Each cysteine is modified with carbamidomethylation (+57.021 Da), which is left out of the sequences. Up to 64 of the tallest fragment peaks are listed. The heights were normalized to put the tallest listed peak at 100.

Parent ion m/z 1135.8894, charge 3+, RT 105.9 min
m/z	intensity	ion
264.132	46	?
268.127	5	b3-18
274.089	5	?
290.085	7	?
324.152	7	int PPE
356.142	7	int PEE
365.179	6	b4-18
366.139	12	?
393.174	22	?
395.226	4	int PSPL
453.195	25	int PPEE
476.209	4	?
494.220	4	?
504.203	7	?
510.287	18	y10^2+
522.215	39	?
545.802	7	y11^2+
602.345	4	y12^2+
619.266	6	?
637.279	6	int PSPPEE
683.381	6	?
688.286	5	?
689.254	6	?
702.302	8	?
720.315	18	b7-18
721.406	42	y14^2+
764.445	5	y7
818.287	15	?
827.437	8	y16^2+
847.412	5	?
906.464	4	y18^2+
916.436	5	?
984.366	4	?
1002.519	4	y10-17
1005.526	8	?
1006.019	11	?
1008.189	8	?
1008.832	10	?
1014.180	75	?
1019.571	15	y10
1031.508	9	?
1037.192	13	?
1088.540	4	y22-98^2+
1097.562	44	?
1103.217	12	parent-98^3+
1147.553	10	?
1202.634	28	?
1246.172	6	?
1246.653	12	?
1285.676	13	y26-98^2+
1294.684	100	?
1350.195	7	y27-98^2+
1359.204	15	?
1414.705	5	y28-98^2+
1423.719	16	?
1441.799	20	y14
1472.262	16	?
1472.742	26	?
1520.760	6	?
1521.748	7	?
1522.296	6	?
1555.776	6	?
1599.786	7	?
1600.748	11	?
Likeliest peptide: TPSPPEEPSPLPSPT[Phospho]ASPN[Deamidated]HTLAPASPAPARPR [65%]; else T[Phospho]PSPPEEPSPLPSPTASPNHTLAPASPAPARPR via the M+1 peak [10%]; else TPS[Phospho]PPEEPSPLPSPTASPNHTLAPASPAPARPR via the M+1 peak [10%]
Neutral mass: 3404.646 Da

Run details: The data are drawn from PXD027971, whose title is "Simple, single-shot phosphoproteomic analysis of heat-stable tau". Organisms in this study: Macaca mulatta and Rattus norvegicus. The peptides result from digestion with trypsin. Instrument for these spectra: Q Exactive.